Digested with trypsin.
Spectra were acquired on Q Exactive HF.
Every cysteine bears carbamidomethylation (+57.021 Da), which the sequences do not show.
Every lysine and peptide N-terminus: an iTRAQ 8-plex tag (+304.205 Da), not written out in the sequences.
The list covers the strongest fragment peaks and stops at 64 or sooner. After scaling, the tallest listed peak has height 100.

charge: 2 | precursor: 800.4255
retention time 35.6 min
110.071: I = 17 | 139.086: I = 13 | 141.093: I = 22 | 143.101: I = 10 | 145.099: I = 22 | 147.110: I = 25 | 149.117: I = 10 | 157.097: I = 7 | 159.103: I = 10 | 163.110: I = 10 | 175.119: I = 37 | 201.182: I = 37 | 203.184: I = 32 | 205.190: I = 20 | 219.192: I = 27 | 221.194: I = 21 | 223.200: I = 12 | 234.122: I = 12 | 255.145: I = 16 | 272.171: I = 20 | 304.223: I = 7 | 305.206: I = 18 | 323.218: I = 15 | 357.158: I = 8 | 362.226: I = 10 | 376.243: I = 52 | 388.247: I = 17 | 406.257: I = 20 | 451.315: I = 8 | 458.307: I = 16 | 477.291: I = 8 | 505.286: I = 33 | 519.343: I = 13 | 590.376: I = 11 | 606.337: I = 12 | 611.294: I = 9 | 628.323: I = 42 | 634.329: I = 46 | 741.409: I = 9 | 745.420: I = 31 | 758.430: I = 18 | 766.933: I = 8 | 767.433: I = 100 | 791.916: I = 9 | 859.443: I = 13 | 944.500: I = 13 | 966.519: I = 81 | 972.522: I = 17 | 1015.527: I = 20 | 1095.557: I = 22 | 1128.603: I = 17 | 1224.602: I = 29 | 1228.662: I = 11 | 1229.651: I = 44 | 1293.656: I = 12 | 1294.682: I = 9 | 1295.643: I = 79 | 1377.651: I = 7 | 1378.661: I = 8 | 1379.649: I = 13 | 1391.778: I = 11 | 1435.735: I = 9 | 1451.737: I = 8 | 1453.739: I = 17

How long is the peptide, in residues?
Length: 11 residues.

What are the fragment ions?
y1 +R 175.119, y2 +P 272.171, y5 +PCV 628.323, y6 +L 741.409, y8 +PQ 966.519, y9 +E 1095.557, y10 +E 1224.602, b1 +A 376.243, b2 +E 505.286, b3 +E 634.329, b5 +PQ 859.443, b6 +L 972.522, y2-NH3 255.145, y5-NH3 611.294, a2 477.291, a3 606.337, prec-NH3^2 791.916, internal PCV 357.158

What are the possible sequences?
AEEPQLPCVPR
Confidence: high

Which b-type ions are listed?
b1, b2, b3, b5 and b6.